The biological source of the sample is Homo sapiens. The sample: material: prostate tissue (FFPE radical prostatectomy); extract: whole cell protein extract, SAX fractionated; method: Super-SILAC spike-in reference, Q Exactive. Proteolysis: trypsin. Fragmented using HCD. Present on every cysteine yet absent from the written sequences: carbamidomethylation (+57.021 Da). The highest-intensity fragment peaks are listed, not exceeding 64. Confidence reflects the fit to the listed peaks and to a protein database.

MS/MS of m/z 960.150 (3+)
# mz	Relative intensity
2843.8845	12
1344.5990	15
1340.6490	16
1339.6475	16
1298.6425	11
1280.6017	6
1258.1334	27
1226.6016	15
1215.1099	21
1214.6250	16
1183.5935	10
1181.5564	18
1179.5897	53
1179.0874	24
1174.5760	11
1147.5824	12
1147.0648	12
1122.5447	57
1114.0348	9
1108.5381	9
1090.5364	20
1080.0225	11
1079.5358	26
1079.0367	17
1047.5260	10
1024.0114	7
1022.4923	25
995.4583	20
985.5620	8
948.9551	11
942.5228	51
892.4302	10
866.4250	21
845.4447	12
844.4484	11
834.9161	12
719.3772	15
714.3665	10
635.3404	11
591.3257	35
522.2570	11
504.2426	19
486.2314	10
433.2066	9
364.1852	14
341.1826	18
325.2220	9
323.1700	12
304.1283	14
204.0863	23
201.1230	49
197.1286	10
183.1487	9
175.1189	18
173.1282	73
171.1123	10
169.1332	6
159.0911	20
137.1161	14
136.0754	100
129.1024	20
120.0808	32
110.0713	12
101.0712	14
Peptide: SLYSAISLFNNPVKYWEM[Oxidation]QPATFR 0.99
Mods: oxidation on M18
Share of listed intensity explained: 66%
Bonds covered: 16 of 23
Protein: Asporin (ASPN, Q9BXN1)
Protein positions: 342-365
Precursor neutral mass: 2877.428 Da
Peak assignments:
m/z 101.0712: Q immonium
m/z 120.0808: F immonium
m/z 136.0754: Y immonium
m/z 159.0911: W immonium
m/z 169.1332: internal PV-CO
m/z 173.1282: a(2)
m/z 175.1189: y(1)
m/z 197.1286: internal PV
m/z 201.1230: b(2)
m/z 325.2220: internal PVK
m/z 364.1852: b(3)
m/z 433.2066: b(4)-H2O
m/z 504.2426: b(5)-H2O
m/z 522.2570: b(5)
m/z 591.3257: y(5)
m/z 635.3404: b(6)
m/z 719.3772: y(6)
m/z 834.9161: y(13)²⁺
m/z 866.4250: y(7)
m/z 948.9551: y(15)²⁺
m/z 995.4583: y(8)
m/z 1022.4923: y(16)²⁺
m/z 1079.0367: y(17)²⁺
m/z 1079.5358: b(10)-NH3
m/z 1114.0348: y(18)-NH3²⁺
m/z 1122.5447: y(18)²⁺
m/z 1179.0874: y(19)²⁺
m/z 1179.5897: y(19)²⁺ isotope
m/z 1181.5564: y(9)
m/z 1214.6250: y(20)²⁺
m/z 1258.1334: y(21)²⁺
m/z 1280.6017: y(10)-CH4SO
m/z 1339.6475: y(22)²⁺
m/z 1344.5990: y(10)